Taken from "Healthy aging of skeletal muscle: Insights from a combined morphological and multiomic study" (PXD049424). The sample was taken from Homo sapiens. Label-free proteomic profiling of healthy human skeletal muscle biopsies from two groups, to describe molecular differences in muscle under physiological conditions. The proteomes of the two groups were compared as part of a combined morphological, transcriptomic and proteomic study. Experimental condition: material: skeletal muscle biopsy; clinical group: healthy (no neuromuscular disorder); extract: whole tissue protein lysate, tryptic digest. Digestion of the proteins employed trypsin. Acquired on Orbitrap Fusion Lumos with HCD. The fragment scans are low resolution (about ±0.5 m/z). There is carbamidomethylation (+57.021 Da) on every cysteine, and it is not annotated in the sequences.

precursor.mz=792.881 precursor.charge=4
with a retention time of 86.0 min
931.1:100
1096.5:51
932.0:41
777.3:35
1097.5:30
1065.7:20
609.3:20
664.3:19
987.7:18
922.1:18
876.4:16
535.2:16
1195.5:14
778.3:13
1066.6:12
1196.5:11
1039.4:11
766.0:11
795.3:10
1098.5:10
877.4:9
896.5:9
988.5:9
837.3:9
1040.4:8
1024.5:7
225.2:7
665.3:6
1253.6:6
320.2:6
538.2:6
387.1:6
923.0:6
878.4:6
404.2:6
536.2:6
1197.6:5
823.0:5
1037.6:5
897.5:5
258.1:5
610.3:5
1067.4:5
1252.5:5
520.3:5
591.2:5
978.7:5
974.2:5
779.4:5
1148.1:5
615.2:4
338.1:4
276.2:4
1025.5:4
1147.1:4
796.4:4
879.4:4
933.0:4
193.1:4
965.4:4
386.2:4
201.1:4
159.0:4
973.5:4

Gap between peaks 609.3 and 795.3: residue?
The residue mass of tryptophan (W) is 186.1, which matches the gap of 186.0.

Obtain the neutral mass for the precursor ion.
Neutral mass: 3167.495 Da; formula: (m/z − 1.00728) × 4.

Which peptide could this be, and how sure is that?
HSISLAWTKPMYDGGTDIVGYVLEMQEK, fairly high

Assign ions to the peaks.
y2 = 276.2; y3 = 404.2; y4 = 535.2; y5 = 664.3; y6 = 777.3; y7 = 876.4; y8 = 1039.4; y9 = 1096.5; y10 = 1195.5; b2 = 225.2; b3 = 338.1; b5 = 538.2; b6 = 609.3; b7 = 795.3; b8 = 896.5; b13++ = 766.0; b15++ = 823.0; b17++ = 931.1; b18++ = 987.7; b20++ = 1065.7; b21++ = 1147.1; y2-H2O = 258.1; y3-H2O = 386.2; y3-NH3 = 387.1; b3-H2O = 320.2; b6-H2O = 591.2; b17-H2O++ = 922.1; immonium W = 159.0; y4 M+1 = 536.2; b6 M+1 = 610.3; y5 M+1 = 665.3; y6 M+1 = 778.3; b7 M+1 = 796.4; b8 M+1 = 897.5; y8 M+1 = 1040.4; y9 M+1 = 1097.5

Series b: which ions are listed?
b2, b3, b5, b6, b7, b8, b13, b15, b17, b18, b20 and b21.

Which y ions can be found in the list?
y2, y3, y4, y5, y6, y7, y8, y9 and y10.

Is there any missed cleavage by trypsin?
Zero missed sites.